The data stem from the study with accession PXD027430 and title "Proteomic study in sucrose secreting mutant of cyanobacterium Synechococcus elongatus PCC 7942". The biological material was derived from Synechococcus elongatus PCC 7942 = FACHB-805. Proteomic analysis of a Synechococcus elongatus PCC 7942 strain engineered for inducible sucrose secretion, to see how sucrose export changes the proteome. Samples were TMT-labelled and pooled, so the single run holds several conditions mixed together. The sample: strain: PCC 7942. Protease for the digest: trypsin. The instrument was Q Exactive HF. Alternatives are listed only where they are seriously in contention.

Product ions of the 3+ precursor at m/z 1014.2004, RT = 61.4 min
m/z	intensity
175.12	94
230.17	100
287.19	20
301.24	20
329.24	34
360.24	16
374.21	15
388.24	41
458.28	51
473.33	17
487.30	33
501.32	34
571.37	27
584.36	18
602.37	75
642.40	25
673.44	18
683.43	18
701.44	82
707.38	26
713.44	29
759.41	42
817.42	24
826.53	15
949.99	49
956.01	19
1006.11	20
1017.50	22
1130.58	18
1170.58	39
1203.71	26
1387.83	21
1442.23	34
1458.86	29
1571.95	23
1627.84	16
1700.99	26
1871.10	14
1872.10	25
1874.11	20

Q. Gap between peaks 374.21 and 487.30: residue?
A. Gap: 113.09 | Match: leucine or isoleucine (L/I) | Residue mass: 113.08

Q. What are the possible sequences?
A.
- [+229.1629]-GTITVPASADRDQLQQLAENSEIAQR - confident, 99%

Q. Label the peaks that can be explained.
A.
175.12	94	y1
230.17	100	intact tag
287.19	20	b1
301.24	20	unassigned
329.24	34	unassigned
360.24	16	a2
374.21	15	y3
388.24	41	b2
458.28	51	unassigned
473.33	17	a3
487.30	33	y4
501.32	34	b3
571.37	27	unassigned
584.36	18	b4-H2O
602.37	75	b4
642.40	25	unassigned
673.44	18	a5
683.43	18	b5-H2O
701.44	82	b5
707.38	26	b12^2
713.44	29	unassigned
759.41	42	unassigned
817.42	24	y7
826.53	15	unassigned
949.99	49	y16^2
956.01	19	b16^2
1006.11	20	unassigned
1017.50	22	y9
1130.58	18	y10
1170.58	39	y21^2
1203.71	26	unassigned
1387.83	21	unassigned
1442.23	34	unassigned
1458.86	29	unassigned
1571.95	23	unassigned
1627.84	16	y14
1700.99	26	unassigned
1871.10	14	unassigned
1872.10	25	unassigned
1874.11	20	unassigned
Likely interfering peptide: [+229.1629]-VEIAAISK[+229.1629]PGFPSVR (2+), giving 458.28 [b2]; 571.37 [b3]; 642.40 [b4]; 713.44 [b5]; 759.41 [y7]; 826.53 [b6]; 1203.71 [y9]; 1387.83 [y11]; 1458.86 [y12]; 1571.95 [b11]; 1700.99 [y14]